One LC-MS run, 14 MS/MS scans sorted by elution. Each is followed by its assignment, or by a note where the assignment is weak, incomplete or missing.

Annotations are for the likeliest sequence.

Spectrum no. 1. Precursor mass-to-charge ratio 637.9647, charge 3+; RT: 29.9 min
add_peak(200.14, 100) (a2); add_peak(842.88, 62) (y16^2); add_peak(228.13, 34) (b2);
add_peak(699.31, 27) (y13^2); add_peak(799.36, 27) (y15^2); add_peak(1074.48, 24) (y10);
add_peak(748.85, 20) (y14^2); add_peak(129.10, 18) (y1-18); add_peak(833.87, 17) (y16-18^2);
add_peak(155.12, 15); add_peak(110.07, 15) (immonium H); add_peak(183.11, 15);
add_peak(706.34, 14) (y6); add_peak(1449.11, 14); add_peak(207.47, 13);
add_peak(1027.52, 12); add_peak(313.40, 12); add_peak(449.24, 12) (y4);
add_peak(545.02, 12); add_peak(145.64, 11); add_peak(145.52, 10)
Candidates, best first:
1. NLSTVGEHSSGHQ(deam)QSTNK (prob. 0.40)
2. NLSTVGEHSSGHQQ(deam)STNK (prob. 0.40)
3. NLSTVGEHSSGHQQSTN(deam)K (prob. 0.10)
From protein: Small ribosomal subunit protein mS45 (MRPS35, P53292)
Location: 273-290

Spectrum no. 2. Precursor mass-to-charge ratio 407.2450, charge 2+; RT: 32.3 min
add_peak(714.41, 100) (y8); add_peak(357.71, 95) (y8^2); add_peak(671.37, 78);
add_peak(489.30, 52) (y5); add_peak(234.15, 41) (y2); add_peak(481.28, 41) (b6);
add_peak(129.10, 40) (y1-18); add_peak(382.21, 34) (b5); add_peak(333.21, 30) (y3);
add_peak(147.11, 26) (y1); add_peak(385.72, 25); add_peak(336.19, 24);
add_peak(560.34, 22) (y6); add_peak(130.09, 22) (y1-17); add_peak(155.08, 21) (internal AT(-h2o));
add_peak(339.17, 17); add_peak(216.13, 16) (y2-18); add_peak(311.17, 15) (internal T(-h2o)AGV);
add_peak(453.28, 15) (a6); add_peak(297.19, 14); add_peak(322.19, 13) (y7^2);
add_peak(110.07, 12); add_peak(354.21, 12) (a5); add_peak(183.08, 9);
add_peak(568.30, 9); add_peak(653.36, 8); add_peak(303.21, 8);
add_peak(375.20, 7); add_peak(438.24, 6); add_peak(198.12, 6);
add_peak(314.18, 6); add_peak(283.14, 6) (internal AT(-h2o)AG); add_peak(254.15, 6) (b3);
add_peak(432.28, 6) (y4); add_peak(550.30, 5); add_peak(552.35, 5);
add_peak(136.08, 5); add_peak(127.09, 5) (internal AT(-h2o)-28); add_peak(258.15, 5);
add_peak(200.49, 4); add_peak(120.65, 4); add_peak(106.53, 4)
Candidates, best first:
1. VAT(-h2o)AGVVSK (prob. 0.90)
From protein: Probable 2-methylcitrate dehydratase (PDH1, Q12428)
Location: 205-213
Order not fixed by the main ion series: none

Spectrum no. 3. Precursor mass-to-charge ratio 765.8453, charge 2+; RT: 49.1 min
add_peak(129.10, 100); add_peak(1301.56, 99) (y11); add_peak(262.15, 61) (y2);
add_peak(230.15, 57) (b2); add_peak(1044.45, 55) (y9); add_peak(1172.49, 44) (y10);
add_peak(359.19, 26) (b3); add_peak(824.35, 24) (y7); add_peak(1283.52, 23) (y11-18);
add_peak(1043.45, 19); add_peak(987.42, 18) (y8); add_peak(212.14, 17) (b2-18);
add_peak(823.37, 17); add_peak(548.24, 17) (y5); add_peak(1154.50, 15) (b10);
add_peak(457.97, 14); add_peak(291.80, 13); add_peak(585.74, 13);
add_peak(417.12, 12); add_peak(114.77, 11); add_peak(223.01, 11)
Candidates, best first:
1. TKEQGYFEGNN(deam)SR (prob. 0.95)
From protein: Mitochondrial inner membrane m-AAA protease component YTA12 (YTA12, P40341)
Location: 140-152
Order not fixed by the main ion series: T1-K2, F7-E8, G9-N10, S12-R13

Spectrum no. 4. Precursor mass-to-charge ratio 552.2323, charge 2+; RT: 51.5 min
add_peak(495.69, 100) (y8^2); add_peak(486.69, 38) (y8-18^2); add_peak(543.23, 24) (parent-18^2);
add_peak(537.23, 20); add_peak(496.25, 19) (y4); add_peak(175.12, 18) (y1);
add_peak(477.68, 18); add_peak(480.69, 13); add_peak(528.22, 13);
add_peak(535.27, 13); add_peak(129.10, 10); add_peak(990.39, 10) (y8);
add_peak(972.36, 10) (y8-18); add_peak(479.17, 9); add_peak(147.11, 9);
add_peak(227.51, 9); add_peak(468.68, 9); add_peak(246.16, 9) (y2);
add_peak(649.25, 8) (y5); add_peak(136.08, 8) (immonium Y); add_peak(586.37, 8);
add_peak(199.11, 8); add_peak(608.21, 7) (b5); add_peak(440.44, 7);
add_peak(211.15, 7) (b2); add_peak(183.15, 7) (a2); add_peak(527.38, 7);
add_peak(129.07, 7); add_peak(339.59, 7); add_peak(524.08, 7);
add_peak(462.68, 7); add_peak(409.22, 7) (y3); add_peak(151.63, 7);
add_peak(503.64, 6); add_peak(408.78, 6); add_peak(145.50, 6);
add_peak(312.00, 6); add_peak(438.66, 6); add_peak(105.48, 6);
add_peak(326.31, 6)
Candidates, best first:
1. LPEDESYAR with an aluminium ion in place of three protons (+23.958 Da); the site is not settled (prob. 0.90)
From protein: Cytochrome b-c1 complex subunit 7, mitochondrial (QCR7, P00128)
Location: 63-71

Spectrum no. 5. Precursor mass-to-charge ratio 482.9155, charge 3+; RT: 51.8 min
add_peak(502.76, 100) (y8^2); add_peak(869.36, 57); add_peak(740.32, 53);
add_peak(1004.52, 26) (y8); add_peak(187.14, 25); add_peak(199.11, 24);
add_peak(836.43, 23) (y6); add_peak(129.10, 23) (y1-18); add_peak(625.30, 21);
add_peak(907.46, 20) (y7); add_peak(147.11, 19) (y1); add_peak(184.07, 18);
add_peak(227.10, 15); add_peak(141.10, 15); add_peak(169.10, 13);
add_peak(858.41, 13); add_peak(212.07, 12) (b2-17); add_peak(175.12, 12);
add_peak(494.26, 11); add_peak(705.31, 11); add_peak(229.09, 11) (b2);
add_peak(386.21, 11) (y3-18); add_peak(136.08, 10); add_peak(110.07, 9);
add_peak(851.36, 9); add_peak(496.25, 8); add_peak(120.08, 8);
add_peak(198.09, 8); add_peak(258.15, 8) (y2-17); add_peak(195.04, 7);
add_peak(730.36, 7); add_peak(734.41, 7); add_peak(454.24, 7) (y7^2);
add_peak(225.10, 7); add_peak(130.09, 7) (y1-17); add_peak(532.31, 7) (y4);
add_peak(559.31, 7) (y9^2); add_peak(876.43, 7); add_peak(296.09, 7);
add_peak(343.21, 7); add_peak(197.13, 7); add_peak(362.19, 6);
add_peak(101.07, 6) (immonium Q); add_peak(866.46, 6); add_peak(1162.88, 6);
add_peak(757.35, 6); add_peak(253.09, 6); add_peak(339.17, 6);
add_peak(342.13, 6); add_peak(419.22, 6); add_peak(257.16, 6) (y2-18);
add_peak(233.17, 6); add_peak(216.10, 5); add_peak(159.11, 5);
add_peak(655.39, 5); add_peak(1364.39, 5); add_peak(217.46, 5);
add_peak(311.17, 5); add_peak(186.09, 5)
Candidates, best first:
1. NNTIPANW(kyn)KEQK (prob. 0.90)
From protein: Mitochondrial inner membrane m-AAA protease component YTA12 (YTA12, P40341)
Location: 86-97
Order not fixed by the main ion series: N7-W8, K9-Q11

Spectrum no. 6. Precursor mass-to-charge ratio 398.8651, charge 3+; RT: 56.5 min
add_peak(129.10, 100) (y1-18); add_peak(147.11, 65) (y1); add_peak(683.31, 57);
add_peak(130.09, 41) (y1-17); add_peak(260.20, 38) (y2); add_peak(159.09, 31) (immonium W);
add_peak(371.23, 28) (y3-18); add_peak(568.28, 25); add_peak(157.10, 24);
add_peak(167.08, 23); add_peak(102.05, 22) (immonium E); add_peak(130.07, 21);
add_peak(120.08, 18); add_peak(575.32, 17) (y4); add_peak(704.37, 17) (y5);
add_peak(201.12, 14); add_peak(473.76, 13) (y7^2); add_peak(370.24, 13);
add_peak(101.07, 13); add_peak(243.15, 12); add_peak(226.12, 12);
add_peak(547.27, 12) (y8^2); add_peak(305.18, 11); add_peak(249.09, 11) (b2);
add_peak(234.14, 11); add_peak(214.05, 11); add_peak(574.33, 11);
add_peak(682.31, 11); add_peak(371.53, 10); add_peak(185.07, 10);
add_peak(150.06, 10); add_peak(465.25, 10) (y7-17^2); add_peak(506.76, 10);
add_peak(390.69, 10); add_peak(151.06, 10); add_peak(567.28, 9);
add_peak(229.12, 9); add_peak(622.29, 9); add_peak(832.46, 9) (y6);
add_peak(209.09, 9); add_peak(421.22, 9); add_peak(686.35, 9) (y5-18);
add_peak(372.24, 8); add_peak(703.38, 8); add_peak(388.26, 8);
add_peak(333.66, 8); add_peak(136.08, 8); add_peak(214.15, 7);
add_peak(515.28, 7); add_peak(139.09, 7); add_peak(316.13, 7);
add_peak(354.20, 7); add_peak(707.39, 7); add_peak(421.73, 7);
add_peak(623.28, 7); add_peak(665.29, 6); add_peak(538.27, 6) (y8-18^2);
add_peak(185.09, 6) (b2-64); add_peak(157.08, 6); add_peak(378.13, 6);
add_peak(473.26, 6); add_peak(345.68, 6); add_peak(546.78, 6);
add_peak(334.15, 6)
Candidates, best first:
1. TM(ox)NKEWQ(deam)LK (prob. 0.40)

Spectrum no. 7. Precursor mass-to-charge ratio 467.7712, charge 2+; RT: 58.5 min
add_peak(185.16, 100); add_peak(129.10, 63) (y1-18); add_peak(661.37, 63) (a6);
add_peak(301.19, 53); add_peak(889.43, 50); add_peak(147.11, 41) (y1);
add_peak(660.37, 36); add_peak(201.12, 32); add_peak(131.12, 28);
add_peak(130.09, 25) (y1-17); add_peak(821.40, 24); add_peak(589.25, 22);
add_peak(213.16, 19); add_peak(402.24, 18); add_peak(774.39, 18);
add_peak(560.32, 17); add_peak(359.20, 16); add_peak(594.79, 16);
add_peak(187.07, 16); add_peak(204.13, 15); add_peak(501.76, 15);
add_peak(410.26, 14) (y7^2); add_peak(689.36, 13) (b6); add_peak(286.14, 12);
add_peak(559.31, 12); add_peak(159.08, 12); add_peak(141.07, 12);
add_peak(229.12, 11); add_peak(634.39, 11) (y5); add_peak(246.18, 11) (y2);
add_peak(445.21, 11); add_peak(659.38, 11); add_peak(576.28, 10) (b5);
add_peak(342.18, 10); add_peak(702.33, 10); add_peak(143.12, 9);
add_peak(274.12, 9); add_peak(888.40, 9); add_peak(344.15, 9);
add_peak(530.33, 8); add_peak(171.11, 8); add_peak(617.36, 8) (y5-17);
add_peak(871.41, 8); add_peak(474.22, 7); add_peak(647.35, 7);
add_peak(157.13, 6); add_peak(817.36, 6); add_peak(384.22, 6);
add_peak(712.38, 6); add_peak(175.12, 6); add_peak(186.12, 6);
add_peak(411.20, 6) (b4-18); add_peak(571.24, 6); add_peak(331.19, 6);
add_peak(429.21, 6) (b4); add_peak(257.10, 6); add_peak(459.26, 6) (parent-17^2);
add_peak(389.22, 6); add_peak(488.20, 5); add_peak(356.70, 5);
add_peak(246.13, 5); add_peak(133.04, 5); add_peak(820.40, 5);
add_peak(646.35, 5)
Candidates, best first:
1. N(deam)GKQFLVK (prob. 0.90)
From protein: Probable 2-methylcitrate dehydratase (PDH1, Q12428)
Location: 163-170
Order not fixed by the main ion series: G2-K3

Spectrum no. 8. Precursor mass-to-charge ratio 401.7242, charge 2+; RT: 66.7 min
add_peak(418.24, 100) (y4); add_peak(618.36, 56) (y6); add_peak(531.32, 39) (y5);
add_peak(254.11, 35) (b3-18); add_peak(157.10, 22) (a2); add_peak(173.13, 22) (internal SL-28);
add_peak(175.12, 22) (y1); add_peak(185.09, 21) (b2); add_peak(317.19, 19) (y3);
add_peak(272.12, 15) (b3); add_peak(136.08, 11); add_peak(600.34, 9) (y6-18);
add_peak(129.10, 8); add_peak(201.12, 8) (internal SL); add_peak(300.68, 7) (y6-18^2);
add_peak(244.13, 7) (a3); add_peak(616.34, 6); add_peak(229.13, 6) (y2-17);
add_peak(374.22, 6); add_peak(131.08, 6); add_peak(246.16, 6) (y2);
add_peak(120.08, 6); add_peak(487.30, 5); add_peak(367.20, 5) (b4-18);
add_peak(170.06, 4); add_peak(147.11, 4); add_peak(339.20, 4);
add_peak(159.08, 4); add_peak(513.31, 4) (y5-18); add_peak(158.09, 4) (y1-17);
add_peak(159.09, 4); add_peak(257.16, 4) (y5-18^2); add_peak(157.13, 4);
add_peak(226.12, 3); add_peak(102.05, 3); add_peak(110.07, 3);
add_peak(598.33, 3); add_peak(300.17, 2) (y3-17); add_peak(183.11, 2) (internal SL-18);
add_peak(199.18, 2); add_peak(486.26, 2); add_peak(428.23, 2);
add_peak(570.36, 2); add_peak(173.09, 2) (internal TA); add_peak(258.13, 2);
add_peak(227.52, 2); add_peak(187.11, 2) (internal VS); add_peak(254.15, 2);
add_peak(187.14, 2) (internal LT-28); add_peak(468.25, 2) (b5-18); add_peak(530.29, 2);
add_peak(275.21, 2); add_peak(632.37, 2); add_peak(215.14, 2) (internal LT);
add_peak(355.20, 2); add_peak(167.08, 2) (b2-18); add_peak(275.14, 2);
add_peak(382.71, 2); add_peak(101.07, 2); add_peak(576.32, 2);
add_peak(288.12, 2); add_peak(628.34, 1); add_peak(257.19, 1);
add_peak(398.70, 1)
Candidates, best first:
1. (fo)-GVSLTAAR (prob. 0.85)
From protein: Succinate/fumarate mitochondrial transporter (SFC1, P33303)
Location: 177-184
Order not fixed by the main ion series: G1-V2

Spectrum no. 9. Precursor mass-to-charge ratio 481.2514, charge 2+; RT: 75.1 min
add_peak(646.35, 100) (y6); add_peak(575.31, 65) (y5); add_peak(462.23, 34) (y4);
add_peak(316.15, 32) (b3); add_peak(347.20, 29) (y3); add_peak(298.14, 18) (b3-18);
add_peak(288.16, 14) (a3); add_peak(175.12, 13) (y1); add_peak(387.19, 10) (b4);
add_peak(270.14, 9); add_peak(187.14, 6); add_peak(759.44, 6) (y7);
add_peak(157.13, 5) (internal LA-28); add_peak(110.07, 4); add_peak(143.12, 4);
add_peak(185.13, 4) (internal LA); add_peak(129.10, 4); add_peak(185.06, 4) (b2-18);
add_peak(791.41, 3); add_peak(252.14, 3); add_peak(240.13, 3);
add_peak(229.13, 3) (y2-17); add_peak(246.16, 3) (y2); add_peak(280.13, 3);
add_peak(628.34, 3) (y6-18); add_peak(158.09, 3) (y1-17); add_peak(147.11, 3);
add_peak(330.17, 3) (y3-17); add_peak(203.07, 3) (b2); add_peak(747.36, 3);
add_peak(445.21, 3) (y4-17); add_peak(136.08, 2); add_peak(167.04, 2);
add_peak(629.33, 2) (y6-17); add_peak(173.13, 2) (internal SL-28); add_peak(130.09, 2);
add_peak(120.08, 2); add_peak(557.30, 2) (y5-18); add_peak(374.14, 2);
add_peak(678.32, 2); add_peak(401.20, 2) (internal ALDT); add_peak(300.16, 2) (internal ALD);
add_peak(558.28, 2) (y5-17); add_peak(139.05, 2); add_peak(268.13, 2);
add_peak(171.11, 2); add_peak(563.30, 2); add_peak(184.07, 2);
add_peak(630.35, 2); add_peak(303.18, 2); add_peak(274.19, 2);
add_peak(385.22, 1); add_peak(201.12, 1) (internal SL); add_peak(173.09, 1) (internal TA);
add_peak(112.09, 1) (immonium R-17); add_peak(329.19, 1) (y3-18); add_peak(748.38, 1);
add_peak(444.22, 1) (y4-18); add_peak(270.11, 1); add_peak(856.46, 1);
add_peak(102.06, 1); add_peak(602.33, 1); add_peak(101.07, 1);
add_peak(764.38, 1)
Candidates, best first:
1. (fo)-SSLALDTAR (prob. 0.85)
From protein: Probable 2-methylcitrate dehydratase (PDH1, Q12428)
Location: 55-63
Order not fixed by the main ion series: S1-S2

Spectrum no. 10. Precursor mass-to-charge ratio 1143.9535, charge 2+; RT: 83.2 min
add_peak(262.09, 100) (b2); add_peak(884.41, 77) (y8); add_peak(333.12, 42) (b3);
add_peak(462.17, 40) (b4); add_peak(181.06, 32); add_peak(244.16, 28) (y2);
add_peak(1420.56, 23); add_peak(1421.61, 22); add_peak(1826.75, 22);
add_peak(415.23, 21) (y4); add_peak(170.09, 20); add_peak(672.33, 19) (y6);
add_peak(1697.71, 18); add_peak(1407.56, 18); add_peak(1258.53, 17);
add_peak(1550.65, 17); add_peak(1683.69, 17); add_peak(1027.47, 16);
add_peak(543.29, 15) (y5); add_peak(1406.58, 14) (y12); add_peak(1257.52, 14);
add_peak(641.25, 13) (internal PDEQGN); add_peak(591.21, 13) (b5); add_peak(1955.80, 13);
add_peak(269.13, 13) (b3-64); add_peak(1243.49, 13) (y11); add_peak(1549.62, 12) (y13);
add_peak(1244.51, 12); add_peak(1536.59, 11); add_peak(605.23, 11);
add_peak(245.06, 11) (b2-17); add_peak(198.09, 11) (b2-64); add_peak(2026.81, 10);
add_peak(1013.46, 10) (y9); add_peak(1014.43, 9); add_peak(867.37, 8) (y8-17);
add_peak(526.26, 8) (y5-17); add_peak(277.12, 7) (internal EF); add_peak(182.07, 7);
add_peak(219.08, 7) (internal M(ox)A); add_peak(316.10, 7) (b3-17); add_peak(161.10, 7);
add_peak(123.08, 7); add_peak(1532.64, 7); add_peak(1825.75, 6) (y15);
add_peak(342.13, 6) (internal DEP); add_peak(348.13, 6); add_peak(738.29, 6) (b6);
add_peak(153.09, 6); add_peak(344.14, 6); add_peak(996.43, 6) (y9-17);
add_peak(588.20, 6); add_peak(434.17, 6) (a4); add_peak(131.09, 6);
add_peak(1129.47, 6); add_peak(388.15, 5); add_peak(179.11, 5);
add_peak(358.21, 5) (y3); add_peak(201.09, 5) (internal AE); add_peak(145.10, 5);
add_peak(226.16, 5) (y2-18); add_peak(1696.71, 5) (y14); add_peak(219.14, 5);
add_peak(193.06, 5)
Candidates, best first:
1. NM(ox)AEEFE(me)YDDEPDEQGNPK (prob. 0.80)

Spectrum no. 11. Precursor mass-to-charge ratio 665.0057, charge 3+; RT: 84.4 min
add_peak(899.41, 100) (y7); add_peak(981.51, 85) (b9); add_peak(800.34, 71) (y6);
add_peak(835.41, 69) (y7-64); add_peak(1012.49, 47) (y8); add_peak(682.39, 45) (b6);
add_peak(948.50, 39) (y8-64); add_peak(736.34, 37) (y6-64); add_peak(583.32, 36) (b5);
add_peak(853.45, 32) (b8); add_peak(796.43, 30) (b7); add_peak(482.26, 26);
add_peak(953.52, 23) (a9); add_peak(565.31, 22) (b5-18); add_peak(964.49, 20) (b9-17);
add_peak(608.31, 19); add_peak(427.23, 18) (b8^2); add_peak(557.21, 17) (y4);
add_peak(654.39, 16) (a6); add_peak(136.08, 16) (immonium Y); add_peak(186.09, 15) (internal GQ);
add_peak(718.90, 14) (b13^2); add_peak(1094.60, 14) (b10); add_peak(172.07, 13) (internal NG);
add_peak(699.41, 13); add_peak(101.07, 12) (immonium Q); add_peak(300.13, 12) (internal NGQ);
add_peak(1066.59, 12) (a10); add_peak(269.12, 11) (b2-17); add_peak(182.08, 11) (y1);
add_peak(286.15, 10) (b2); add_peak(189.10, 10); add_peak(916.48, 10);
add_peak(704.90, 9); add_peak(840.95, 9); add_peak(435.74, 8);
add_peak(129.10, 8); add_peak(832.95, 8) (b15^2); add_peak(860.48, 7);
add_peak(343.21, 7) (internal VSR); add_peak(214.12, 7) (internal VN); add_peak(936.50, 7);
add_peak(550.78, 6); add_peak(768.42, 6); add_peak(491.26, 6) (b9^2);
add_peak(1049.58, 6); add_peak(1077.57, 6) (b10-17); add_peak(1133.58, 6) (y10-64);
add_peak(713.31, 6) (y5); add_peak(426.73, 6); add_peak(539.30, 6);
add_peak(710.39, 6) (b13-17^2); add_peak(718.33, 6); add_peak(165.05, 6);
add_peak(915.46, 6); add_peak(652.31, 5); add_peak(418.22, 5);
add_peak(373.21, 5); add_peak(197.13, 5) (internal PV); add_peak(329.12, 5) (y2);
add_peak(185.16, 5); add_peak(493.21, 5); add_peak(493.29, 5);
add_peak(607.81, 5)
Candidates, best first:
1. ERPVTVNGQIVSRPMM(ox)Y (prob. 0.85)
2. ERPVTVNGQIVSRPM(ox)MY (prob. 0.10)
From protein: Dihydrolipoyllysine-residue succinyltransferase component of 2-oxoglutarate dehydrogenase complex, mitochondrial (KGD2, P19262)
Location: 412-428
Order not fixed by the main ion series: E1-R2, P3-T5, P14-M15

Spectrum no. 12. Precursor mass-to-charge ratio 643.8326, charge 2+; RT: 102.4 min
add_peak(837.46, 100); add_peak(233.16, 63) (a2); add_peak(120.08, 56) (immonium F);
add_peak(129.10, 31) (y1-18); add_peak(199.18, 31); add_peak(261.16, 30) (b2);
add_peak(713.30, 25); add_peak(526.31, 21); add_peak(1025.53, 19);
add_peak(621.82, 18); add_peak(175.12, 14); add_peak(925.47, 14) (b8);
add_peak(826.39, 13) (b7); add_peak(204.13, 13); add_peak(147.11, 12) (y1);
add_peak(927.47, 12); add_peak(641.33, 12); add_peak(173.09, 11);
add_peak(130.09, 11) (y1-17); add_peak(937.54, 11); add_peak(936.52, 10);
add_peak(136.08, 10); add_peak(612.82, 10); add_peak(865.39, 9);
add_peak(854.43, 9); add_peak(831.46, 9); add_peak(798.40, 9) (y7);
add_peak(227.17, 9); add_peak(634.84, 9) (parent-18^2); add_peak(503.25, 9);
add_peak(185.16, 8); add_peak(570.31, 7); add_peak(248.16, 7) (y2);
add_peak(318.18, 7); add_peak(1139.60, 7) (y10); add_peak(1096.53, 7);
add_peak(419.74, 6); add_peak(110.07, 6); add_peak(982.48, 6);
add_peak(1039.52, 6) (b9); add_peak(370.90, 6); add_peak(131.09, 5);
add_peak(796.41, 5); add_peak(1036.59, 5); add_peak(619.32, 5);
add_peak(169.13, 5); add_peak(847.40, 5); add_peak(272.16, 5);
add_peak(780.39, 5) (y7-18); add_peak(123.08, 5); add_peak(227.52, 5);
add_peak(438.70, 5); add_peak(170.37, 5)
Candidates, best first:
1. FLVEAELVNTK + an aluminium ion in place of three protons (+23.958 Da) (site open) (prob. 0.90)
From protein: Mitochondrial inner membrane m-AAA protease component YTA10 (AFG3, P39925)
Location: 172-182

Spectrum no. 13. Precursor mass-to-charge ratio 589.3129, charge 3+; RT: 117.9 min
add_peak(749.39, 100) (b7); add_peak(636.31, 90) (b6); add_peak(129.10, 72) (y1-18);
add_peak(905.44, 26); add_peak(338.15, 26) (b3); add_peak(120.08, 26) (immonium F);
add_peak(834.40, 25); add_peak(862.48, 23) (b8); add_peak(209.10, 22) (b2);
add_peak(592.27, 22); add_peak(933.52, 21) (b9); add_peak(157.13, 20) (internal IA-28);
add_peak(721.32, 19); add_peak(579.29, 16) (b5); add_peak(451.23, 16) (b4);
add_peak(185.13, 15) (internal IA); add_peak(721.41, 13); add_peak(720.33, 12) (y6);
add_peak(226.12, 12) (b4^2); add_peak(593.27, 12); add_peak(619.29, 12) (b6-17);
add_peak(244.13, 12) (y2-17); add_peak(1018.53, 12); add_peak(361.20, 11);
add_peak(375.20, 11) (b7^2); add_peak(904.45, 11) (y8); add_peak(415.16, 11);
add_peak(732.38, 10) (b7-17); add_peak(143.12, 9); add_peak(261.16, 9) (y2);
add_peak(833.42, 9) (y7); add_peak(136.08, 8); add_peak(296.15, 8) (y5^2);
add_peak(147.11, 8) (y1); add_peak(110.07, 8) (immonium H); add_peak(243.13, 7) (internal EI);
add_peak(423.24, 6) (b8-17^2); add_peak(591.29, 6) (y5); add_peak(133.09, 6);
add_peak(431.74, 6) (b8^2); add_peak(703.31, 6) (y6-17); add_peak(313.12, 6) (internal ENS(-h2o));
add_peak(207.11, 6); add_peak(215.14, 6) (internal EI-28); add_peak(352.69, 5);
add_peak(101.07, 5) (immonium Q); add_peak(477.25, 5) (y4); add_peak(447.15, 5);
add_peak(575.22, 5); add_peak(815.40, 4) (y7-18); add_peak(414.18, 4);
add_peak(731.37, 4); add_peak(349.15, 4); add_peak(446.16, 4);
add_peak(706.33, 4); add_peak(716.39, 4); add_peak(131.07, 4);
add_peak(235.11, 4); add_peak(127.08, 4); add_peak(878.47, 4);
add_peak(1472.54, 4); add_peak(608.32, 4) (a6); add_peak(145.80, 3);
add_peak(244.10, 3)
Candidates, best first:
1. AHEIQGIIALENS(-h2o)FNK (prob. 0.85)
From protein: Probable 2-methylcitrate dehydratase (PDH1, Q12428)
Location: 179-194
Order not fixed by the main ion series: A1-H2, S13-F14

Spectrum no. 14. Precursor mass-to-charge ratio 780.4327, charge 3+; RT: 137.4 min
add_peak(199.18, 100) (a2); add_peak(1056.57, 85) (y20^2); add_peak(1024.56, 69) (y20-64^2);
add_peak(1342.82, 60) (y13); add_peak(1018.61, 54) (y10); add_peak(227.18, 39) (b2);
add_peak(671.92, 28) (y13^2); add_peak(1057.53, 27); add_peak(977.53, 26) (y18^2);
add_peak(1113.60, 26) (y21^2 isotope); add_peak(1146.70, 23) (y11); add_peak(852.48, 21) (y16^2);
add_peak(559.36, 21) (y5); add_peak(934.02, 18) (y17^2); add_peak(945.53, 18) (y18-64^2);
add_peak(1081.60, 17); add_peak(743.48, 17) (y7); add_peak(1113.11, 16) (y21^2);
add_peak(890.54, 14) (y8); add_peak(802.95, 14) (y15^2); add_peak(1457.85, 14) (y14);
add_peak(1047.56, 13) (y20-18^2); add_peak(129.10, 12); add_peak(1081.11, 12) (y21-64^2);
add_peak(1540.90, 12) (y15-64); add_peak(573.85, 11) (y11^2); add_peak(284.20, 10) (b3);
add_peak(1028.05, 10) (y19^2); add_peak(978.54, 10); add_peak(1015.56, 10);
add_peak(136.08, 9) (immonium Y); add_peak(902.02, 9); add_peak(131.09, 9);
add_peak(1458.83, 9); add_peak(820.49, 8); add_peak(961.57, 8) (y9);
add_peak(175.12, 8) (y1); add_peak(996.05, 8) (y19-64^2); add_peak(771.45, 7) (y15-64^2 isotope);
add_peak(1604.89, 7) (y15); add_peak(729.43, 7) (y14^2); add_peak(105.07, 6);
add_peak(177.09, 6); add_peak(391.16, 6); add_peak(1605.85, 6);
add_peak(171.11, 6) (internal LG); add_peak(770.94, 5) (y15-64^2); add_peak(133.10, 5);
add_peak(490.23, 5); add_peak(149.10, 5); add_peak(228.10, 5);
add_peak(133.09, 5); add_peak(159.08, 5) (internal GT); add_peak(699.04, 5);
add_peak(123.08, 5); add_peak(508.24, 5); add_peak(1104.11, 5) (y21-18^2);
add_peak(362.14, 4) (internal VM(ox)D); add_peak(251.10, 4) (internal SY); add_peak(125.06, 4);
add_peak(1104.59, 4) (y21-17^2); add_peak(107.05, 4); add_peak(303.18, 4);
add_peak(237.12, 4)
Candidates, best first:
1. ILGTSYVM(ox)DPVKGAFAIGTLIR picked at isotope +1 (prob. 0.99)
From protein: Probable 2-methylcitrate dehydratase (PDH1, Q12428)
Location: 101-122
Order not fixed by the main ion series: P10-V11, A16-I17, G18-I21

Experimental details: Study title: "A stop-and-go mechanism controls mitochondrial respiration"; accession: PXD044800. Derived from Saccharomyces cerevisiae. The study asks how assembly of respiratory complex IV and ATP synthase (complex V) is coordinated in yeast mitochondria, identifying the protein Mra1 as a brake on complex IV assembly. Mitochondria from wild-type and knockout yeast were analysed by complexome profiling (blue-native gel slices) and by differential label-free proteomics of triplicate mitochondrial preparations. The sample: material: mitochondria. Digestion: trypsin. The data come from Orbitrap Exploris 480.